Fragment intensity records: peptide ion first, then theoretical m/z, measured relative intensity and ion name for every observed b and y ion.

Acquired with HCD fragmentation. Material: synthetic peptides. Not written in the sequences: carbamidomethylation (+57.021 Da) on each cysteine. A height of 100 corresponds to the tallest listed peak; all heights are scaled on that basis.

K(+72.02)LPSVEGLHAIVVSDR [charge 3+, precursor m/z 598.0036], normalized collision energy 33
175.119: 21 "y1";
290.146: 1 "y2";
314.207: 16 "b2";
377.178: 8 "y3";
411.260: 1 "b3";
448.751: 11 "y8(2+)";
448.758: 11 "b8(2+)";
476.246: 12 "y4";
498.292: 1 "b4";
505.293: 1 "y9(2+)";
533.804: 8 "y10(2+)";
575.315: 18 "y5";
598.325: 9 "y11(2+)";
647.859: 14 "y12(2+)";
688.399: 20 "y6";
691.375: 22 "y13(2+)";
739.902: 100 "y14(2+)";
759.436: 35 "y7";
796.444: 3 "y15(2+)";
896.495: 42 "y8";
896.509: 42 "b8";
1009.579: 5 "y9";
1066.600: 22 "y10";
1195.643: 14 "y11";
1294.711: 4 "y12";
1381.743: 4 "y13"

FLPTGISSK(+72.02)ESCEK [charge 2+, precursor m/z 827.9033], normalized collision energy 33
147.113: 96 "y1";
261.160: 100 "b2";
276.155: 40 "y2";
1196.546: 99 "y10"

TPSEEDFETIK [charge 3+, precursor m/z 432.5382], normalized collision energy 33
147.113: 49 "y1";
199.108: 45 "b2";
260.197: 29 "y2";
286.140: 100 "b3";
361.245: 17 "y3";
637.356: 20 "y5";
752.383: 25 "y6"

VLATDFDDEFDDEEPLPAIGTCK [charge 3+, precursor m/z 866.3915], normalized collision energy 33
147.113: 9 "y1";
213.160: 15 "b2";
284.197: 3 "b3";
307.143: 11 "y2";
373.697: 30 "y7(2+)";
385.245: 4 "b4";
408.191: 8 "y3";
465.213: 33 "y4";
500.271: 4 "b5";
578.297: 21 "y5";
649.334: 9 "y6";
746.387: 100 "y7";
762.367: 5 "b7";
859.471: 5 "y8";
877.394: 6 "b8";
956.523: 74 "y9";
1006.436: 9 "b9";
1268.532: 4 "b11";
1383.559: 4 "b12";
1512.601: 4 "b13"